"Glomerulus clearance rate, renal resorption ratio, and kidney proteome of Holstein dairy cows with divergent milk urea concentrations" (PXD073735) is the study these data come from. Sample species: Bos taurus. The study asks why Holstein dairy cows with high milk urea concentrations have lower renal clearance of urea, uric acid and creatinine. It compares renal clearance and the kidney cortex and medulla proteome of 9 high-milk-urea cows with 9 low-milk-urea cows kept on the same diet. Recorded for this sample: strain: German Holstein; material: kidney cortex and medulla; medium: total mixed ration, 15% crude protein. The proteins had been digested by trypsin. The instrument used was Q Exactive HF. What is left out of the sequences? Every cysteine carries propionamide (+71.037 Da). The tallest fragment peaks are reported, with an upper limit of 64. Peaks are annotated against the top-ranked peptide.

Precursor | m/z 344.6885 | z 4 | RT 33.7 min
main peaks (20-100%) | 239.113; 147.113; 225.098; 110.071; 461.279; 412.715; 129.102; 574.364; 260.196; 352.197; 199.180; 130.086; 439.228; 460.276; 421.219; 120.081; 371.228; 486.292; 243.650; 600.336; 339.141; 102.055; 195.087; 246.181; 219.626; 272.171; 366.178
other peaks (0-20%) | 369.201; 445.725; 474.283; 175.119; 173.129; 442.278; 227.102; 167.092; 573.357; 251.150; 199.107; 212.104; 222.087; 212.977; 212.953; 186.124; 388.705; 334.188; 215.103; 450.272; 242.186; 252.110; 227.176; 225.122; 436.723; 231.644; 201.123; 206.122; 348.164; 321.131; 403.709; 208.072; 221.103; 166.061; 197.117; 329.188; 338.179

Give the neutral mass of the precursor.
Subtract 1.00728 from the m/z and multiply the result by 4: 1374.725 Da.

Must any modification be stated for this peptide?
None to report.

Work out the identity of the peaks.
147.113 y1; 260.196 y2; 486.292 y4; 243.650 y4++; 600.336 y5; 369.201 y6++; 412.715 y7++; 239.113 b2; 352.197 b3; 439.228 b4; 388.705 b7++; 445.725 b8++; 129.102 y1-H2O; 130.086 y1-NH3; 242.186 y2-H2O; 371.228 y3-H2O; 403.709 y7-H2O++; 221.103 b2-H2O; 334.188 b3-H2O; 421.219 b4-H2O; 436.723 b8-H2O++; 173.129 int(LS-CO); 199.107 int(PE-CO); 201.123 int(LS); 212.104 int(NP); 225.098 int(SH); 227.102 int(PE); 251.150 int(HL); 252.110 int(HN); 321.131 int(SHN-H2O); 338.179 int(HLS); 339.141 int(SHN); 102.055 E immonium; 110.071 H immonium

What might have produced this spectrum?
THLSLSHNPELK
Probability correct: 99%
Alternatives: n/a

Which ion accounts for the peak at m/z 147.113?
The m/z 147.113 peak is y1, meaning the last residue (K), charge 1+.

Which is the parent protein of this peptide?
C-1-tetrahydrofolate synthase, cytoplasmic (MTHFD1, A4FUD0), residues 867 to 878.